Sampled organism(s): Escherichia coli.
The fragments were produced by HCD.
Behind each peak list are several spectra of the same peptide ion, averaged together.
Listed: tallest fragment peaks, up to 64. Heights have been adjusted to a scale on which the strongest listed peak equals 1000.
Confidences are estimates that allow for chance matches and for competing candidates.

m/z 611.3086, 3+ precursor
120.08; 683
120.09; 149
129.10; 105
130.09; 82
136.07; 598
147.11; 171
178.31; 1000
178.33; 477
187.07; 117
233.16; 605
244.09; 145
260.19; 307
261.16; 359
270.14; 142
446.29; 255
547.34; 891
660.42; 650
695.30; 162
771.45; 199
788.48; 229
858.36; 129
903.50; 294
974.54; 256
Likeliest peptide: FLFN(deam)N(deam)GYADQITSVLK (confidence 99%)
Modified residues: deamidation on N4 and deamidation on N5; Molecular formula: C85H126N18O27; Calculated monoisotopic mass: 1830.9040 Da; Share of listed intensity explained: 78%; Bond coverage: 10 of 15; Organism: Escherichia coli
Ion assignments: 147.11 -> y1, 260.19 -> y2, 446.29 -> y4, 547.34 -> y5, 660.42 -> y6, 788.48 -> y7, 903.50 -> y8, 974.54 -> y9, 261.16 -> b2, 695.30 -> b6, 858.36 -> b7, 129.10 -> y1-H2O, 130.09 -> y1-NH3, 771.45 -> y7-NH3, 233.16 -> a2, 187.07 -> internal AD, 244.09 -> internal DQ, 120.08 -> immonium F, 136.07 -> immonium Y